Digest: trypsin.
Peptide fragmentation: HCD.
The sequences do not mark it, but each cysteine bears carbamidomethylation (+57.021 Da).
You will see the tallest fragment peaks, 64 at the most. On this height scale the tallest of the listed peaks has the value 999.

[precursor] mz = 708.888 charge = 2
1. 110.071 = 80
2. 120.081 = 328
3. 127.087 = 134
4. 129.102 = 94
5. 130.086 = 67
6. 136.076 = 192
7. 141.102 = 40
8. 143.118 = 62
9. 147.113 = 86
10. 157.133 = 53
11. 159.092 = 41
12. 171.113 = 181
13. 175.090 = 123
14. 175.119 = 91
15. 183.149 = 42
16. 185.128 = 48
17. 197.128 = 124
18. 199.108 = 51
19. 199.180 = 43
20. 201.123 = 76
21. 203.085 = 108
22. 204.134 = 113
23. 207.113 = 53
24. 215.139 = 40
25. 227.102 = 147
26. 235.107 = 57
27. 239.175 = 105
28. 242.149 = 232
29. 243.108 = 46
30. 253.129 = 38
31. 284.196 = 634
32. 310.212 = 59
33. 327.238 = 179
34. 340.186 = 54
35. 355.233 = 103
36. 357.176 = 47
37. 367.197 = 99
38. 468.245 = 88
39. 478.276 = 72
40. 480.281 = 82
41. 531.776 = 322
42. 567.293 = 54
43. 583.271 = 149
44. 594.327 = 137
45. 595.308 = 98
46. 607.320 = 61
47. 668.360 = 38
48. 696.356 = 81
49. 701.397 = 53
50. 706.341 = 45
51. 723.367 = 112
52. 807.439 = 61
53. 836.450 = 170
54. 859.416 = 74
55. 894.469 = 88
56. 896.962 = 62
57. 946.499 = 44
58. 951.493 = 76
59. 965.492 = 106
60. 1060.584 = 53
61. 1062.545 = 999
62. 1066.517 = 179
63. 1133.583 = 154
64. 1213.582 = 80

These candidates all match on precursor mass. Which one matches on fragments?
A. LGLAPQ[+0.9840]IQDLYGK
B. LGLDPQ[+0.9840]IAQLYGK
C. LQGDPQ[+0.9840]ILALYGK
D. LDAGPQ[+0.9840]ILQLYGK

A fits best. Matches among the b and y ions: 15 for A, 9 for B, 5 for C and 8 for D.

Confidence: 99%
Ion assignments:
- 129.102: y1-H2O
- 130.086: y1-NH3
- 136.076: immonium Y
- 143.118: a2
- 147.113: y1
- 157.133: LA-CO internal
- 171.113: b2
- 185.128: LA internal
- 199.108: PQ[+0.9840]-CO internal
- 204.134: y2
- 227.102: PQ[+0.9840] internal
- 242.149: IQ internal
- 284.196: b3
- 327.238: a4
- 340.186: PQ[+0.9840]I internal
- 355.233: b4
- 357.176: IQD internal
- 367.197: y3
- 468.245: PQ[+0.9840]IQ internal
- 480.281: y4
- 531.776: y9++
- 567.293: y10++
- 583.271: PQ[+0.9840]IQD internal
- 595.308: y5
- 696.356: PQ[+0.9840]IQDL internal
- 706.341: y6-NH3
- 723.367: y6
- 836.450: y7
- 965.492: y8
- 1062.545: y9
- 1133.583: y10